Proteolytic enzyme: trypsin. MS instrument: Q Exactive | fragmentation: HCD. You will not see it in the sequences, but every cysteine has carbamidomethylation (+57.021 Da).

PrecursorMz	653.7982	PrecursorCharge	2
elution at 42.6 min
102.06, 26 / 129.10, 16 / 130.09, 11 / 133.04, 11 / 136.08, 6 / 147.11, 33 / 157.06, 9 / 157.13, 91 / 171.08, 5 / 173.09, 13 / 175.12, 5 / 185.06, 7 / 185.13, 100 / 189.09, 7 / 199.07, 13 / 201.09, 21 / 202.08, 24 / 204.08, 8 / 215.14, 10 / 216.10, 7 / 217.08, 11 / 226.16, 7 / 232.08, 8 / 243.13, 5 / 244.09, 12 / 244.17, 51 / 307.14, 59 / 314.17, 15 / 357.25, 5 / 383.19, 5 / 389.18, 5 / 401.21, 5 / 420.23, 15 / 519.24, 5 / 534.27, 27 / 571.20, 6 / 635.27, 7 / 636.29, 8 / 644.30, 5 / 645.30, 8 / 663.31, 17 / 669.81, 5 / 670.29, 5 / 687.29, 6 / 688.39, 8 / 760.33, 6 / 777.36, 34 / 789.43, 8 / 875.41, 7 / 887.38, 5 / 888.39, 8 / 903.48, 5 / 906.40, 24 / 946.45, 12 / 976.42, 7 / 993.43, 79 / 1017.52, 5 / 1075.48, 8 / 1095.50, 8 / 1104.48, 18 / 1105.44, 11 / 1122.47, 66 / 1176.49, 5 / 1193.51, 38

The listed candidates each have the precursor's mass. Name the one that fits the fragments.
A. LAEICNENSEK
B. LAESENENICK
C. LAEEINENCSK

B: LAESENENICK. Count of matched b and y ions: 6 for A, 15 for B and 6 for C.

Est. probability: 99%
Annotation: 147.11 (y1); 307.14 (y2); 420.23 (y3); 534.27 (y4); 663.31 (y5); 777.36 (y6); 389.18 (y6^2+); 906.40 (y7); 993.43 (y8); 1122.47 (y9); 1193.51 (y10); 185.13 (b2); 314.17 (b3); 401.21 (b4); 887.38 (b8); 129.10 (y1-18); 130.09 (y1-17); 760.33 (y6-17); 888.39 (y7-18); 1105.44 (y9-17); 1176.49 (y10-17); 383.19 (b4-18); 157.13 (a2); 173.09 (int AE-28); 189.09 (int ES-28); 199.07 (int ES-18); 201.09 (int AE); 216.10 (int EN-28); 217.08 (int ES); 244.09 (int EN); 102.06 (imm. E); 133.04 (imm. C(cam))